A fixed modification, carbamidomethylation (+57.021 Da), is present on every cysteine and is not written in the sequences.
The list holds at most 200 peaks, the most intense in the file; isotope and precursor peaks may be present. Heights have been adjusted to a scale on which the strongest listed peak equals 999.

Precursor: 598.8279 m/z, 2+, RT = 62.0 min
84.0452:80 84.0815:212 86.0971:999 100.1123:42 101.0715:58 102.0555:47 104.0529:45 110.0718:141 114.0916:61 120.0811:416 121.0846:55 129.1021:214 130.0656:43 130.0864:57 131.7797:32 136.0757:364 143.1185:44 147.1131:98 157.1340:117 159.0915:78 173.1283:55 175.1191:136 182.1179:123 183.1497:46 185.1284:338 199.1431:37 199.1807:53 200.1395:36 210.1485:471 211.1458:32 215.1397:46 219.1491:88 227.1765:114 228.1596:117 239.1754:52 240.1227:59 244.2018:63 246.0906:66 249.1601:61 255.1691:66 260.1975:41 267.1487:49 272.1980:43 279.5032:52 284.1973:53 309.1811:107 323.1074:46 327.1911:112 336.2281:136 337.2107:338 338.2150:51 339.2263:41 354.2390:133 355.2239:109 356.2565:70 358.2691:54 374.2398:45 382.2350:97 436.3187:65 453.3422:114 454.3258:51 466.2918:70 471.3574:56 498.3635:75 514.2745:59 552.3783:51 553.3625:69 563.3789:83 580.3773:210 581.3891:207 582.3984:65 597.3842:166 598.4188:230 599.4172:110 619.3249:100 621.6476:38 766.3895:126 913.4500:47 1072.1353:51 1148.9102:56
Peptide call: IAVFFGGMNIK (secure)
PTMs: none | Error: -0.9 ppm | Explained intensity: 33% | Cleavages seen: 7 of 10 | From protein: RNA helicase (RRG08_038546, A0AAE1AT33) | Position in protein: 142-152 | Organism: Elysia crispata | Neutral mass: 1195.641 Da | Order not shown by the fragments: I1-A2, G6-M8
Assigned peaks:
- 147.1131: y1
- 260.1975: y2
- 374.2398: y3
- 619.3249: y6
- 766.3895: y7
- 185.1284: b2
- 284.1973: b3
- 129.1021: y1-H2O
- 130.0864: y1-NH3
- 157.1340: a2
- 246.0906: internal GGM
- 84.0815: Imm-K-NH3
- 86.0971: Imm-L/I
- 104.0529: Imm-M
- 120.0811: Imm-F
- 121.0846: Imm-F isotope

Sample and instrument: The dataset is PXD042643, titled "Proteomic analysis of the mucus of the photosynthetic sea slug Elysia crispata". The biological source of the sample is Elysia crispata. Protease: trypsin. Instrument: Q Exactive, HCD.